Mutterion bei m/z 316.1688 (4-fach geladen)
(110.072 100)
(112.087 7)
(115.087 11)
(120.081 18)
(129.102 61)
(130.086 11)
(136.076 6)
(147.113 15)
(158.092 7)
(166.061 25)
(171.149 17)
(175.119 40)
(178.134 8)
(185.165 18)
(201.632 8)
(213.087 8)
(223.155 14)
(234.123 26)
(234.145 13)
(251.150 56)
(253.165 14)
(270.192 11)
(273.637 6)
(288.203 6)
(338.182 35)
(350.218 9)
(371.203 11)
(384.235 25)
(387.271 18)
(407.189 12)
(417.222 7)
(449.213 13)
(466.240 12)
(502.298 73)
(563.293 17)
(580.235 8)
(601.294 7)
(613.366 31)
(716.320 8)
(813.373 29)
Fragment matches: 147.11 [y(1) +K] | 234.15 [y(2) +S] | 371.20 [y(3) +H] | 601.29 [y(5) +TE] | 716.32 [y(6) +D] | 813.37 [y(7) +P] | 407.19 [y(7) 2+] | 129.10 [y(1)-H2O] | 130.09 [y(1)-NH3] | 171.15 [a(2)] | 350.22 [VLH internal] | 580.24 [PDTEH internal] | 110.07 [immonium H]
Sequence: VVLHPDTEHSK
Conf.: 99%
Modifications: none
Precursor error: -0.1 ppm
Share of listed intensity explained: 37%
Cleavages seen: 6 of 10
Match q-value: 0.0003
Protein's organism: Mus musculus
Residues the ladder does not order: V1-H4, T7-E8

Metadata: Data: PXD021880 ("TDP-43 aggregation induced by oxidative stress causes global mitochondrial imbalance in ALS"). Organism(s): Mus musculus. Protein cleavage by trypsin. The instrument was Q Exactive HF. Fragment m/z values are singly charged equivalents where a charge could be assigned, and as recorded otherwise.